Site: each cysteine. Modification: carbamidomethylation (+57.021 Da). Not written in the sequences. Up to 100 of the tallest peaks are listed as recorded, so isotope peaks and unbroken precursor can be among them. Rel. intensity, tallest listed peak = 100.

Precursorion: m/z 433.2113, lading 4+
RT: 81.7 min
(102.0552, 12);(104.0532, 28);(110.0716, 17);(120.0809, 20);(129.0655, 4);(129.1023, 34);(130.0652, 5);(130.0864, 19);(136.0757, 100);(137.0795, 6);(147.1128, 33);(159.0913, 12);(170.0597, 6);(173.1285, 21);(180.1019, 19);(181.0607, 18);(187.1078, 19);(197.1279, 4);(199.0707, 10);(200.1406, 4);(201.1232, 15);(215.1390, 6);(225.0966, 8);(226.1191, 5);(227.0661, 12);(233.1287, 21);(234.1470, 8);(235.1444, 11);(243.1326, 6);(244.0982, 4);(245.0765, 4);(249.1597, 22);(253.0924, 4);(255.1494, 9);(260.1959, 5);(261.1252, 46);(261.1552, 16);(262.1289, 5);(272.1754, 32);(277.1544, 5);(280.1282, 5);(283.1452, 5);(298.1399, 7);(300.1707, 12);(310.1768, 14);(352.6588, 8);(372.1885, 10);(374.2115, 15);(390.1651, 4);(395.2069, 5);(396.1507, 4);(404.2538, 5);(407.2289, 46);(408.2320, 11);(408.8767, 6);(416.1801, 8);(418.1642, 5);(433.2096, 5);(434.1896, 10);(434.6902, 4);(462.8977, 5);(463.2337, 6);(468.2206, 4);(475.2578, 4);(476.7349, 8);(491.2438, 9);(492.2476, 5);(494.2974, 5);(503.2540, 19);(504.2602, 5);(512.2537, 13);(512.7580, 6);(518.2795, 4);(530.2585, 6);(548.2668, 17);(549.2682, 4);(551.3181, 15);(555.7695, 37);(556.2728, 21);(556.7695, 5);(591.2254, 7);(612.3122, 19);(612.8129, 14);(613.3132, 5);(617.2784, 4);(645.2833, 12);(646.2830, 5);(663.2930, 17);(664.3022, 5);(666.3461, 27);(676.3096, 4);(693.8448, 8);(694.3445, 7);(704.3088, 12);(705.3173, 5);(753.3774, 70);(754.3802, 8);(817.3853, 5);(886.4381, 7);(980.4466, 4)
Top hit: EDVYLSHDHNIPYK (99%)
Chemical formula: C78H112N20O25
Error: +3.1 ppm
Intensity explained: 37%
Protein's organism: Homo sapiens
Order not shown by the fragments: E1-D2, D8-I11
Peak labels: imm. Y = 136.0757; y3 = 407.2289; y9²⁺ = 555.7695; y1-H2O = 129.1023; y1 = 147.1128; y9²⁺ 13C = 556.2728; y1-NH3 = 130.0864; y10²⁺ = 612.3122; imm. H = 110.0716; y2 = 310.1768; y10²⁺ 13C = 612.8129; y8²⁺ = 512.2537; a1 = 102.0552; b2-H2O = 227.0661; y3 13C = 408.2320; y11²⁺ = 693.8448; y11²⁺ 13C = 694.3445; y7 = 886.4381; y8²⁺ 13C = 512.7580; imm. Y 13C = 137.0795; y11³⁺ 13C = 463.2337; y10²⁺ 13C2 = 613.3132; y9²⁺ 13C2 = 556.7695; p⁴⁺ = 433.2096; y11³⁺ = 462.8977; b2 = 245.0765

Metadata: The sample was obtained from Homo sapiens. Sample conditions: material: colorectal tissue, microdissected cells (FFPE); clinical group: adenoma. Peptides were produced with trypsin as the protease. Tandem mass spectra were obtained by HCD.